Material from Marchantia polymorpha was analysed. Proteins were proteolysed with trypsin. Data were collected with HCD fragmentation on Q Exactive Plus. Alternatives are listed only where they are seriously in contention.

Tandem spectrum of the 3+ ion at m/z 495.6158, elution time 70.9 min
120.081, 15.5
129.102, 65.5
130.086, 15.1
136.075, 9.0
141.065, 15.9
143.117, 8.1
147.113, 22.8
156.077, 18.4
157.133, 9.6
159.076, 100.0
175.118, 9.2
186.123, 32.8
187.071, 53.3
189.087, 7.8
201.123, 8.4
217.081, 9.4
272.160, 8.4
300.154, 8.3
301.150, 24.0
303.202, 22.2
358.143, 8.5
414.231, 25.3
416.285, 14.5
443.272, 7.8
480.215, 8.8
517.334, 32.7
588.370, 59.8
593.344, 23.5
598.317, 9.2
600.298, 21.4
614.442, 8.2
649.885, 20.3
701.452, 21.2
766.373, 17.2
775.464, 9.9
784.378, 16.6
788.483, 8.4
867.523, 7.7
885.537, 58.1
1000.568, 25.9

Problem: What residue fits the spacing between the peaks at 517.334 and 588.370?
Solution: A gap of 71.036 fits alanine (A), residue mass 71.037.

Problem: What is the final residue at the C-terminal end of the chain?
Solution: Lysine (K).

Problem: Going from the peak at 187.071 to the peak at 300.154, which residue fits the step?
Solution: The residue matching the gap of 113.083 is leucine or isoleucine (L/I), residue mass 113.084.

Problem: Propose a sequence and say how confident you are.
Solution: DALGKDPSLATLGVK
Match confidence: near certain
Alternative assignments: none in contention

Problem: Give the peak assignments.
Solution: y1 (147.11); y3 (303.20); y4 (416.29); y5 (517.33); y6 (588.37); y7 (701.45); y8 (788.48); y9 (885.54); y9^2 (443.27); y10 (1000.57); y12^2 (593.34); y13^2 (649.89); b2 (187.07); b3 (300.15); b6 (600.30); b8 (784.38); y1-H2O (129.10); y1-NH3 (130.09); y9-H2O (867.52); b8-H2O (766.37); a2 (159.08); a3 (272.16); GK internal (186.12); SL internal (201.12); GKD internal (301.15); LGKD internal (414.23)